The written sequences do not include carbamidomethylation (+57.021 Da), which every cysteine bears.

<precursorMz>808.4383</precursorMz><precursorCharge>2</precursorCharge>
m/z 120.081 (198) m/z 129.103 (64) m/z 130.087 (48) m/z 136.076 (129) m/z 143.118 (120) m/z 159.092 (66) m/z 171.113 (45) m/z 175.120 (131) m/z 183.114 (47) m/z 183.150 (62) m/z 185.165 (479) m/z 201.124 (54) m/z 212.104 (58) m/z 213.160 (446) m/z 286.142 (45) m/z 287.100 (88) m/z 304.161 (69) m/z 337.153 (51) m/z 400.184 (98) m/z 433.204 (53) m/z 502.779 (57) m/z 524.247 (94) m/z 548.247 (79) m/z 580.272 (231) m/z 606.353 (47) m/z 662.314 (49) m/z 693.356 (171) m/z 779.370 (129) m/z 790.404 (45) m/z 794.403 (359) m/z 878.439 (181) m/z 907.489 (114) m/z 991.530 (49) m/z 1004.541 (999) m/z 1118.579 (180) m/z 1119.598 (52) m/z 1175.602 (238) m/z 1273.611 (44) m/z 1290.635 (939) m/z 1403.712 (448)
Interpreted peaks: y1+ +R = 175.12; y2+ +E = 304.16; y3+ +Q[+0.9840] = 433.20; y4+ +F = 580.27; y5+ +I = 693.36; y6+ +T = 794.40; y7+ +I = 907.49; y8+ +P = 1004.54; y8++ = 502.78; y9+ +N = 1118.58; y10+ +G = 1175.60; y11+ +N[+0.9840] = 1290.64; y12+ +I = 1403.71; b2+ +LV = 213.16; y11-NH3+ = 1273.61; a2+ = 185.17; int(NP) = 212.10; int(IN[+0.9840]G) = 286.14; int(N[+0.9840]GN) = 287.10; int(IN[+0.9840]GN) = 400.18; imm F = 120.08
Putative IDs:
1) LVIN[+0.9840]GNPITIFQ[+0.9840]ER	0.99
Theoretical neutral mass: 1614.8617 Da
Precursor error: +0.2 ppm
Precursor neutral mass: 1614.862 Da

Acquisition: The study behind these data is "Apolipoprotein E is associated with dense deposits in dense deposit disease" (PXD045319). The sample analysed here came from Homo sapiens. Conditions of this sample: material: laser-microdissected glomeruli (FFPE kidney biopsy). Cleaved with trypsin.